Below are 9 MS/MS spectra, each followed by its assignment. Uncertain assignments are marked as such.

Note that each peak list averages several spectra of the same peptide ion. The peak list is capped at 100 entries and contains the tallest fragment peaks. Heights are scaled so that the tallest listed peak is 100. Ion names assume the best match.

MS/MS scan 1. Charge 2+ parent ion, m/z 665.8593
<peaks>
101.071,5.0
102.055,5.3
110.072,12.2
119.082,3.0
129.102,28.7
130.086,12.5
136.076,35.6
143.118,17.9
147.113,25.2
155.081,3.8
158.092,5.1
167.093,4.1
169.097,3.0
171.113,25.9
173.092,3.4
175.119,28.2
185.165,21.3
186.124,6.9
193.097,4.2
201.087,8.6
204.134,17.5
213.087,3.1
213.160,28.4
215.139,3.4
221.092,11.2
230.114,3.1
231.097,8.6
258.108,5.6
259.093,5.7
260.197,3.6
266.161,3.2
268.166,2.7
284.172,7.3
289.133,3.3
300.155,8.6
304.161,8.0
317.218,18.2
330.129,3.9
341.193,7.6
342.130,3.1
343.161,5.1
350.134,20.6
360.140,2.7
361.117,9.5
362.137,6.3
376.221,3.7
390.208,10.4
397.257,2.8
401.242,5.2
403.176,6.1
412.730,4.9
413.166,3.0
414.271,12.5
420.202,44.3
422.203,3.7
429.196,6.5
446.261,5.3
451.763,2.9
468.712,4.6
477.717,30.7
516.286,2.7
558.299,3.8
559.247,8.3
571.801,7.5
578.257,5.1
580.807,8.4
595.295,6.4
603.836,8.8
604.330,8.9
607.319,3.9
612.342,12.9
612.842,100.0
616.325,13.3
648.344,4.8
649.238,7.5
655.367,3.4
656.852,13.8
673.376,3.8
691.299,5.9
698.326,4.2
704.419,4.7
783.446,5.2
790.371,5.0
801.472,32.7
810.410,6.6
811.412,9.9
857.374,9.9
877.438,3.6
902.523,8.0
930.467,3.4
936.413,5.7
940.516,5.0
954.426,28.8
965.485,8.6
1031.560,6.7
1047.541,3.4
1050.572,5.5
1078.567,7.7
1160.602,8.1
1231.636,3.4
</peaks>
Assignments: 147.113 y1, 284.172 y2, 397.257 y3, 704.419 y5, 801.472 y6, 401.242 y6++, 902.523 y7, 451.763 y7++, 1031.560 y8, 516.286 y8++, 1160.602 y9, 580.807 y9++, 1231.636 y10, 616.325 y10++, 171.113 b2, 300.155 b3, 429.196 b4, 1047.541 b9, 129.102 y1-H2O, 130.086 y1-NH3, 266.161 y2-H2O, 571.801 y9-H2O++, 607.319 y10-H2O++, 143.118 a2, 656.852 precursor-H2O++, 330.129 AEE internal, 342.130 EET-H2O internal, 360.140 EET internal, 655.367 PH[Carbamidomethyl]LIH internal, 102.055 immonium E, 110.072 immonium H
Hits:
#1 VAEETPH[Carbamidomethyl]LIHK - 98%
Organism: Escherichia coli

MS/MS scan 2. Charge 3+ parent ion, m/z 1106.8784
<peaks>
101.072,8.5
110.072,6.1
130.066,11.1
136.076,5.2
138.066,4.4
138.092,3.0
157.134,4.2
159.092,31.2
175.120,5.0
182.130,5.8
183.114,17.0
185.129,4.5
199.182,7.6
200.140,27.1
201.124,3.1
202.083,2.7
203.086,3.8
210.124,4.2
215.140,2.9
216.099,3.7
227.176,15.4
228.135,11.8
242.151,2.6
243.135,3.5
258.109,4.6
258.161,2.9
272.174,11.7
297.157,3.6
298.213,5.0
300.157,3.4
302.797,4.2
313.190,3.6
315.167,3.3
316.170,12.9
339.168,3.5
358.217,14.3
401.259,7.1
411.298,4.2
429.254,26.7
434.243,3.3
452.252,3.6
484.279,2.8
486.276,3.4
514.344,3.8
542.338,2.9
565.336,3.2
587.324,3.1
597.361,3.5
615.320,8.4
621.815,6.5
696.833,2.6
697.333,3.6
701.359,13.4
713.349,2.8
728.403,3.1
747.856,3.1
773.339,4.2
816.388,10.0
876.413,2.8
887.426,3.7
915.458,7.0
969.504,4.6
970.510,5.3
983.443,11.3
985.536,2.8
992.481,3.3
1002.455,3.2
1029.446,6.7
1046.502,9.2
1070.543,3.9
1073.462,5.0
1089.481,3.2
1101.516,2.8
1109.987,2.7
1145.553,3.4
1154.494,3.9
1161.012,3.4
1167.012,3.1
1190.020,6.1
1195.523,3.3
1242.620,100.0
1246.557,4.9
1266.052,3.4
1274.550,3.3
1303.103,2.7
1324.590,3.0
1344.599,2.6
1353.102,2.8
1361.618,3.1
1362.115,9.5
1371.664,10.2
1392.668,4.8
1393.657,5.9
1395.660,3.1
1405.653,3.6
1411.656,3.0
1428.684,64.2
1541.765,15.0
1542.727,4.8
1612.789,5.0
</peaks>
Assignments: 175.120 y1, 272.174 y2, 701.359 y6, 816.388 y7, 915.458 y8, 1046.502 y9, 1145.553 y10, 1242.620 y11, 621.815 y11++, 1371.664 y12, 1428.684 y13, 1541.765 y14, 1612.789 y15, 1411.656 y13-NH3, 101.072 a1, 216.099 a2, 242.151 AIG internal, 300.157 IGE internal, 136.076 immonium Y
Hits:
#1 QDRSAYANAAERLLM[Oxidation]AIGEPVMVDTAQEPR - 90%
Organism: Escherichia coli

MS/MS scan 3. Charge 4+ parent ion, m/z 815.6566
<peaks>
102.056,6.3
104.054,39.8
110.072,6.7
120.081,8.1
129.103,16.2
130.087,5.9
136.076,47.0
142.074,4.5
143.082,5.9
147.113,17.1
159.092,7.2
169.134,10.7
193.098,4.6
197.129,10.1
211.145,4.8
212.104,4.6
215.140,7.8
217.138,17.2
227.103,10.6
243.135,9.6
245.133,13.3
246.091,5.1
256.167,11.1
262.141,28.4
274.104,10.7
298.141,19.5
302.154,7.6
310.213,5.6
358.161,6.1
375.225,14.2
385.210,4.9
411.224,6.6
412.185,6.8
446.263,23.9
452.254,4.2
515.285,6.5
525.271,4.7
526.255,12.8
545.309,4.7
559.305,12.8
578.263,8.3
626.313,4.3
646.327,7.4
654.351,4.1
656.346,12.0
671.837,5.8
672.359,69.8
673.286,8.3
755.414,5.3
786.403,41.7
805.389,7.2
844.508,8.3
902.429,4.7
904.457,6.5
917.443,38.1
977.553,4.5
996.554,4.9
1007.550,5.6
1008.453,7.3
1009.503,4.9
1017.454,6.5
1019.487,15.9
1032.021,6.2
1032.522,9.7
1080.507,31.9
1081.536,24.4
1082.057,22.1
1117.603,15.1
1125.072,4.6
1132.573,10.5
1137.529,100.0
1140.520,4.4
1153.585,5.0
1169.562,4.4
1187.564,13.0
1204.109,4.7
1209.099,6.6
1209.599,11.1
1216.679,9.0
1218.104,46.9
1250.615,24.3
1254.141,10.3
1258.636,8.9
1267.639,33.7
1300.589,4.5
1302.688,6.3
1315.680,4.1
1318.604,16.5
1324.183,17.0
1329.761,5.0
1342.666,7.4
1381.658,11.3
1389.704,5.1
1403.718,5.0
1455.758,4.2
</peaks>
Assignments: 147.113 y1, 262.141 y2, 375.225 y3, 446.263 y4, 672.359 y6, 786.403 y7, 917.443 y8, 1080.507 y9, 1137.529 y10, 1250.615 y11, 1209.099 y22++, 274.104 b3, 129.103 y1-H2O, 130.087 y1-NH3, 654.351 y6-H2O, 1082.057 b21-NH3++, 169.134 PV-CO internal, 197.129 PV internal, 212.104 NP internal, 227.103 PE internal, 246.091 MN internal, 298.141 PEA internal, 310.213 PVI internal, 411.224 PEAL internal, 412.185 NPEA internal, 526.255 PEALD internal, 102.056 immonium E, 104.054 immonium M, 110.072 immonium H, 136.076 immonium Y, 1209.599 y22++ isotope
Hits:
#1 TDGLM[Oxidation]PVIVQHAVSGEVLM[Oxidation]LGYMNPEALDK - 70%
#2 TDGLM[Oxidation]PVIVQH[Oxidation]AVSGEVLMLGYMNPEALDK - 15%
Organism: Escherichia coli

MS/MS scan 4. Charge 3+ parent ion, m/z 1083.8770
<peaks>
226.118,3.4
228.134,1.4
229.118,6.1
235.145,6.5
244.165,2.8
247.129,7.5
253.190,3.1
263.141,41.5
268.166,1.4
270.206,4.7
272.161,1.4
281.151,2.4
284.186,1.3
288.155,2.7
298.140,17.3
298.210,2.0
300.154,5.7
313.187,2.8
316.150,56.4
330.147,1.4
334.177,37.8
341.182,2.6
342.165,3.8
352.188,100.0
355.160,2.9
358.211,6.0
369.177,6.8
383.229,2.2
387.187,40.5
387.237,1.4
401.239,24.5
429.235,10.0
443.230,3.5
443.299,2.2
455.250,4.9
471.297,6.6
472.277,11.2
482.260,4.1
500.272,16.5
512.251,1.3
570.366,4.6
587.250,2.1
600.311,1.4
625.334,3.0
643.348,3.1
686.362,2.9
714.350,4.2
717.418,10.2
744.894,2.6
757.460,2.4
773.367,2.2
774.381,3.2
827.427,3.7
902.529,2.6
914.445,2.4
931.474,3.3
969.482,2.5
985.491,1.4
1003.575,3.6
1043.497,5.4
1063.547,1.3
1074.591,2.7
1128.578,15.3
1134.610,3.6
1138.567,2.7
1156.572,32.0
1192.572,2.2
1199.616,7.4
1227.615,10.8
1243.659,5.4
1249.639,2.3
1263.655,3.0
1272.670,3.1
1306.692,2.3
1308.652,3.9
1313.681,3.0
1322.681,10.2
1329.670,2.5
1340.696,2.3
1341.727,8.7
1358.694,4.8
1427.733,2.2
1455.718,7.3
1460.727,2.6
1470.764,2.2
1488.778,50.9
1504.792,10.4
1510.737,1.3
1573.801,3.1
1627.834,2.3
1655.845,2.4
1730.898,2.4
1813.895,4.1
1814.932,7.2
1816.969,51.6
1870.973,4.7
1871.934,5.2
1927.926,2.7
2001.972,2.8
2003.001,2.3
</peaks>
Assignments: 247.129 y2, 717.418 y6, 902.529 y8, 1003.575 y9, 1134.610 y10, 1263.655 y11, 1488.778 y13, 744.894 y13++, 1730.898 y15, 931.474 y16++, 316.150 b3, 429.235 b4, 500.272 b5, 229.118 y2-H2O, 1470.764 y13-H2O, 298.140 b3-H2O, 482.260 b5-H2O, 1455.718 b14-CH4SO, 288.155 a3, 401.239 a4, 472.277 a5, 300.154 DIA internal, 355.160 PQE internal, 358.211 PLF internal, 383.229 IAPT internal, 387.187 SDIA internal, 471.297 PLFI internal, 570.366 PLFIV internal, 587.250 PQEMT internal
Hits:
#1 LSDIAPTM[Oxidation]LS[Acetyl]LMGMEIPQEMTGKPLFIVE - 65%
#2 LSDIAPTMLS[Acetyl]LM[Oxidation]GMEIPQEMTGKPLFIVE - 15%
#3 LSDIAPTMLS[Acetyl]LMGM[Oxidation]EIPQEMTGKPLFIVE - 10%
Organism: Escherichia coli

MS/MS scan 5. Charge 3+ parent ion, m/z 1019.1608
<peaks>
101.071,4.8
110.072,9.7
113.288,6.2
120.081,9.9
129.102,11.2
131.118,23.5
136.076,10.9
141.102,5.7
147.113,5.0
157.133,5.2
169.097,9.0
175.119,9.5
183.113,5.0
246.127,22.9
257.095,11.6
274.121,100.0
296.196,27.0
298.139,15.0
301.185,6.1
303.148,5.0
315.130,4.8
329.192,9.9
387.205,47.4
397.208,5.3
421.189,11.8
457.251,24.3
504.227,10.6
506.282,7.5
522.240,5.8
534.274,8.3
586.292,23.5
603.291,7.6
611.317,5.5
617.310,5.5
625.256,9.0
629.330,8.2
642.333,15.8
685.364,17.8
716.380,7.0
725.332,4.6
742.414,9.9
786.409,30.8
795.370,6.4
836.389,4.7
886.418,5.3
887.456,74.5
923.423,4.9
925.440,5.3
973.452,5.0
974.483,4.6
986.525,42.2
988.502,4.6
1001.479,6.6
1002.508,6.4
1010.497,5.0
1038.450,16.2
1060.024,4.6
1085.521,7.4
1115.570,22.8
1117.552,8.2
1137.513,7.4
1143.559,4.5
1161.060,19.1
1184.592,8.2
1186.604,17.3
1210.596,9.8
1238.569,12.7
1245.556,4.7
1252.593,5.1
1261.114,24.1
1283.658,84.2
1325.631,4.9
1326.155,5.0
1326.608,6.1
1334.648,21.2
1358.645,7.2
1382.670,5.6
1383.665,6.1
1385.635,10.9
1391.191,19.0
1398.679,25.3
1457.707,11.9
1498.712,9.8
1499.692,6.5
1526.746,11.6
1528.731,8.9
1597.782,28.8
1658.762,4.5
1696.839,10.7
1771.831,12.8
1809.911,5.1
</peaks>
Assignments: 175.119 y1, 329.192 y3, 457.251 y5, 586.292 y6, 685.364 y7, 786.409 y8, 887.456 y9, 986.525 y10, 1115.570 y11, 1186.604 y12, 1283.658 y13, 642.333 y13++, 1398.679 y14, 974.483 y19++, 274.121 b2, 387.205 b3, 534.274 b4, 1245.556 b11, 1358.645 b12, 1457.707 b13, 1528.731 b14, 1252.593 y25-H2O++, 1382.670 y27-H2O++, 617.310 b5-H2O, 716.380 b6-H2O, 246.127 a2, 506.282 a4, 141.102 PA-CO internal, 169.097 PA internal, 298.139 PAE internal, 315.130 EGAG internal, 397.208 PAEV internal, 421.189 C[Carbamidomethyl]LF internal, 522.240 C[Carbamidomethyl]LFT internal, 110.072 immonium H, 120.081 immonium F
Hits:
#1 IC[Carbamidomethyl]LFTVSDDGHLVAQ[Deamidated]DPAEVTTVEGAGPR - 99%
Organism: Escherichia coli

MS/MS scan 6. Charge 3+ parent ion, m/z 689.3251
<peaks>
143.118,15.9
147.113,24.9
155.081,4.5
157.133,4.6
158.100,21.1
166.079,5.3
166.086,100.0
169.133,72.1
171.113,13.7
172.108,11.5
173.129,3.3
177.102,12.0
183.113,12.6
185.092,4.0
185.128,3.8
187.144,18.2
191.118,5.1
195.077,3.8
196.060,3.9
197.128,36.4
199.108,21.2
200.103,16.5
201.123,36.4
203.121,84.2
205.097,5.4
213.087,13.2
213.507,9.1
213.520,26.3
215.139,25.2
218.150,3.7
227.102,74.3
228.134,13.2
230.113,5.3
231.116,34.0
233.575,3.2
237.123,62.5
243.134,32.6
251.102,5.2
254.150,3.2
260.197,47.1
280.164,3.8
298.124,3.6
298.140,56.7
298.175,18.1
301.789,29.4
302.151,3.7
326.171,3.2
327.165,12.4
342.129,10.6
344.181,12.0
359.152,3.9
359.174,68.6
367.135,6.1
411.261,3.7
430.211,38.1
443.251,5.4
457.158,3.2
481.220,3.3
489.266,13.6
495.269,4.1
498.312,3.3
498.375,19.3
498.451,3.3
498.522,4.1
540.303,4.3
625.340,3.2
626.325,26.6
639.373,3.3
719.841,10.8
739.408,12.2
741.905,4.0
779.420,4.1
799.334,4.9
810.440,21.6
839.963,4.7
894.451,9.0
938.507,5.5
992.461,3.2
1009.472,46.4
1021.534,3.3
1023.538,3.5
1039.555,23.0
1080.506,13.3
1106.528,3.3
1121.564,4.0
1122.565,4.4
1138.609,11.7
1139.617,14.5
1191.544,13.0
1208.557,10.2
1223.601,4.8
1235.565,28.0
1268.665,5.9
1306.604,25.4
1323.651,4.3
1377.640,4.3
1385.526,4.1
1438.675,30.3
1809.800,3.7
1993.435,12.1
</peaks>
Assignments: 147.113 y1, 260.197 y2, 489.266 y4, 626.325 y5, 739.408 y6, 810.440 y7, 938.507 y8, 326.171 b3, 1021.534 y9-H3PO4, 201.123 a2, 298.175 a3
Hits:
#1 LDPVT[Phospho]LEVT[Phospho]QAIHNDLK - 90%
Organism: Escherichia coli

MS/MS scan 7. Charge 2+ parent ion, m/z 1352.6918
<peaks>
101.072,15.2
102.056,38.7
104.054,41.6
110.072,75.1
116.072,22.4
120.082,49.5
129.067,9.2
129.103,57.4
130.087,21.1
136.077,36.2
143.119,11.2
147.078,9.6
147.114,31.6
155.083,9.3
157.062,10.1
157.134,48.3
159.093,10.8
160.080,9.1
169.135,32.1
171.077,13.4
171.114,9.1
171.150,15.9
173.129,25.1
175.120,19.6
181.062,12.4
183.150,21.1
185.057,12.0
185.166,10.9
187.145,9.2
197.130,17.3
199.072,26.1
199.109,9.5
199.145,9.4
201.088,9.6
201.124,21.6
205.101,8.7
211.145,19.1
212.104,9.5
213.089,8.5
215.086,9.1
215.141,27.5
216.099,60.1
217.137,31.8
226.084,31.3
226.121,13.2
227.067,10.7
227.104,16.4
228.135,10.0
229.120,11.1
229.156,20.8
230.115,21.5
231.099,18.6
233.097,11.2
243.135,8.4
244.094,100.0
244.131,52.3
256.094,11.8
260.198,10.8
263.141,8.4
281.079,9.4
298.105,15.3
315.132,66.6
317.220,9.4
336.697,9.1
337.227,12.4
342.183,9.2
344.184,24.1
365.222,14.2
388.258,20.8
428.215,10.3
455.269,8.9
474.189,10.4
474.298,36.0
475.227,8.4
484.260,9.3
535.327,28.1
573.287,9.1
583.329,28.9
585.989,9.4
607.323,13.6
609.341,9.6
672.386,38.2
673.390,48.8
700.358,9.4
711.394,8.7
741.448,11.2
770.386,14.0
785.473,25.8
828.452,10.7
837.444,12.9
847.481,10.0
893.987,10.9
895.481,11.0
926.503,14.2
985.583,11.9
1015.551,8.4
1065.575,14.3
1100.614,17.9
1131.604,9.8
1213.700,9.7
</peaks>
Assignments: 147.114 y1, 260.198 y2, 317.220 y3, 388.258 y4, 535.327 y5, 672.386 y6, 785.473 y7, 985.583 y9, 1100.614 y10, 1213.700 y11, 837.444 y15++, 893.987 y16++, 1065.575 y19++, 244.094 b2, 315.132 b3, 428.215 b4, 129.103 y1-H2O, 130.087 y1-NH3, 226.084 b2-H2O, 227.067 b2-NH3, 298.105 b3-NH3, 216.099 a2, 344.184 TEI internal, 102.056 immonium E, 104.054 immonium M, 110.072 immonium H, 120.082 immonium F
Hits:
#1 NEALM[Oxidation]TEILHDHAIDTVIHFAGLK - 99%
Organism: Escherichia coli

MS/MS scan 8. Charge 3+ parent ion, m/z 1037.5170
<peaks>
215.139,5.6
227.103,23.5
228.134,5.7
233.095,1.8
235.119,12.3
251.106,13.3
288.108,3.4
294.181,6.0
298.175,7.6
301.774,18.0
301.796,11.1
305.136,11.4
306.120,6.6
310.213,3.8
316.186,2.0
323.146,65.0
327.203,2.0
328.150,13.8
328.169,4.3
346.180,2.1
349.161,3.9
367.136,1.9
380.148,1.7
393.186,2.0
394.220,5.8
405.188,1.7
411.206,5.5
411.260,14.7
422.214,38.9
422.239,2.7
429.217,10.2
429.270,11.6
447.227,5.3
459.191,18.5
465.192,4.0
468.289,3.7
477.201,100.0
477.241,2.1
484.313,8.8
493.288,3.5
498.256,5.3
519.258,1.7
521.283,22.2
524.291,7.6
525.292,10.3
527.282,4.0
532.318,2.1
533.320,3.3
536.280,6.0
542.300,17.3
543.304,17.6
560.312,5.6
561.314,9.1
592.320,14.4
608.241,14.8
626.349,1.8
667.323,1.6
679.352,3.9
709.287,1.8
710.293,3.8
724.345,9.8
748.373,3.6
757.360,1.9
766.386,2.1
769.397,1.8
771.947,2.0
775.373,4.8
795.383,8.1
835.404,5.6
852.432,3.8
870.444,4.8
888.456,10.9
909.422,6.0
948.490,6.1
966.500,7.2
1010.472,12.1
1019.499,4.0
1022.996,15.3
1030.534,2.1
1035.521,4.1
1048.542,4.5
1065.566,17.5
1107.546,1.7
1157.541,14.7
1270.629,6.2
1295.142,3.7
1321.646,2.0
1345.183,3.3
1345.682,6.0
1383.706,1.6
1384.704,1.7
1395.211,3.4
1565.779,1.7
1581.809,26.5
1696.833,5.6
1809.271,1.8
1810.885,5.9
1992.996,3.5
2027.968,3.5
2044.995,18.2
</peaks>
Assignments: 294.181 y2, 422.239 y3, 536.280 y4, 667.323 y5, 724.345 y6, 795.383 y7, 909.422 y8, 1010.472 y9, 1384.704 y12, 323.146 b3, 422.214 b4, 521.283 b5, 592.320 b6, 679.352 b7, 766.386 b8, 966.500 b10, 1065.566 b11, 519.258 y4-NH3, 1565.779 y14-NH3, 2027.968 y18-H2O, 305.136 b3-H2O, 306.120 b3-NH3, 405.188 b4-NH3, 748.373 b8-H2O, 835.404 b9-H2O, 948.490 b10-H2O, 1048.542 b11-NH3, 394.220 a4, 493.288 a5, 310.213 LVP internal, 327.203 QVV internal, 349.161 PHN internal, 367.136 HND internal, 477.241 LF[Deamidated]TN internal
Hits:
#1 GHQVVASSSLVPHNDPTLLF[Deamidated]TNAGMNQFK - 99%
Organism: Escherichia coli

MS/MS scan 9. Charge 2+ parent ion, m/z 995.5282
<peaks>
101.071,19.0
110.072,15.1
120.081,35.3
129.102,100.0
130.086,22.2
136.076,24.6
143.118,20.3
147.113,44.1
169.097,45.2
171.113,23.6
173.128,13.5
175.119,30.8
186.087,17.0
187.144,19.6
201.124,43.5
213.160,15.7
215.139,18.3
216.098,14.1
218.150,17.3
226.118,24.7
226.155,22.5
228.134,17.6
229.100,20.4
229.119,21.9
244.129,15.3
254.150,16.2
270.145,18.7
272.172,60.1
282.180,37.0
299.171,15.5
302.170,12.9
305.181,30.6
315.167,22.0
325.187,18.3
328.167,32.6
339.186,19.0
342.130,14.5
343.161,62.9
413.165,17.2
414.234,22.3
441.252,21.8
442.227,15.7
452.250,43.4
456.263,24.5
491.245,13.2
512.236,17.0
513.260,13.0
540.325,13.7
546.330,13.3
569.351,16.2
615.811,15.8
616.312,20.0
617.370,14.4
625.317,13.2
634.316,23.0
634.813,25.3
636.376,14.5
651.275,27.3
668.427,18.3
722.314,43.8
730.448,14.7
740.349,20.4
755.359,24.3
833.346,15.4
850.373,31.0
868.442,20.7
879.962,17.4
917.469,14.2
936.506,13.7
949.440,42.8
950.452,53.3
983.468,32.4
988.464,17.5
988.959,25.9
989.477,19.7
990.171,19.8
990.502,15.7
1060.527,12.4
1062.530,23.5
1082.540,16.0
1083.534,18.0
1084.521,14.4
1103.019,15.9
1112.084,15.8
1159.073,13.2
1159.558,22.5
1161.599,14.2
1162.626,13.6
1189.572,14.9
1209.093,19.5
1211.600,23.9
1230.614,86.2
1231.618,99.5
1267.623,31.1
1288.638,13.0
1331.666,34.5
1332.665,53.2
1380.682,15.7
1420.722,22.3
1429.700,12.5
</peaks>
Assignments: 147.113 y1, 546.330 y5, 617.370 y6, 730.448 y7, 1162.626 y11, 1420.722 y13, 229.119 b2, 343.161 b3, 442.227 b4, 129.102 y1-H2O, 130.086 y1-NH3, 201.124 a2, 315.167 a3, 414.234 a4, 120.081 immonium F
Hits:
#1 DLNVKEEDFAVLATNALK - 90%
Organism: Escherichia coli

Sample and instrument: Species: Escherichia coli. The peptide ions were fragmented by HCD.